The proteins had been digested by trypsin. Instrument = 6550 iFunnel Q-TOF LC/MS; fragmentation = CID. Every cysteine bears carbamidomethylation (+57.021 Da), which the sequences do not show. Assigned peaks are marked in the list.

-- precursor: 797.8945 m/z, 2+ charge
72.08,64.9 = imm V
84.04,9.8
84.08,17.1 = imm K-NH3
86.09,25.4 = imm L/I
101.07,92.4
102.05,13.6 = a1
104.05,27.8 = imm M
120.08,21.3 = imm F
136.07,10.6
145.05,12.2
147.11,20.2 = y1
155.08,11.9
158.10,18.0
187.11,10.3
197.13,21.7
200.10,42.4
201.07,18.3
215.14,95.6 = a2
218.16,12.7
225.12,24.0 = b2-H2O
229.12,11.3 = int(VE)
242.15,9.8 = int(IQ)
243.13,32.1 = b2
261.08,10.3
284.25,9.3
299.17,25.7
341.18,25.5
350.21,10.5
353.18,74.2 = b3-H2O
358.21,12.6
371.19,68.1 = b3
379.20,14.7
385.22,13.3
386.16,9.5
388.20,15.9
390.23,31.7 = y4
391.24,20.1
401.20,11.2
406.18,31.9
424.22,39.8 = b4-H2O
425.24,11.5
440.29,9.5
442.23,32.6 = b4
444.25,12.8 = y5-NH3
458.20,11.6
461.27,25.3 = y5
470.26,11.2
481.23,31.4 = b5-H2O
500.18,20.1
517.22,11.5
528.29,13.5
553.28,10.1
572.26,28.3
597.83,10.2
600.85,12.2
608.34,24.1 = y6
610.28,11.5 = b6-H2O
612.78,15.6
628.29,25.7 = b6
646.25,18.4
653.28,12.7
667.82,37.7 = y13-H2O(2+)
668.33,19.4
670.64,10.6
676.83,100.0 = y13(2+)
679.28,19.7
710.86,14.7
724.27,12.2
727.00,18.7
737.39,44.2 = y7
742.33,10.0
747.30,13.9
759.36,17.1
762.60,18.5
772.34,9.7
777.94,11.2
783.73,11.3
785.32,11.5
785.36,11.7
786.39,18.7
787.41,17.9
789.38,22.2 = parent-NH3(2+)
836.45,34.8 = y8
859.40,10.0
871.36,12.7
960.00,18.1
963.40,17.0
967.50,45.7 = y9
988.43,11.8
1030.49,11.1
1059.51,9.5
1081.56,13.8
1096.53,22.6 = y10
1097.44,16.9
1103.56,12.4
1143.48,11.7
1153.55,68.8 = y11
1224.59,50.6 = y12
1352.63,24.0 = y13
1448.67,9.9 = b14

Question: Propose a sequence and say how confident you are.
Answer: EIQAGEMVEFASGVK
Estimated probability: 0.99

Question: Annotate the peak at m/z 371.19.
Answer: Assignment for m/z 371.19: b3, i.e. the first 3 residues (EIQ), charge 1+.

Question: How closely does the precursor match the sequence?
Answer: Using the theoretical m/z of 797.8927, one obtains an error of +2.2 ppm.

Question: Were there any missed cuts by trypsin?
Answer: No missed cleavages.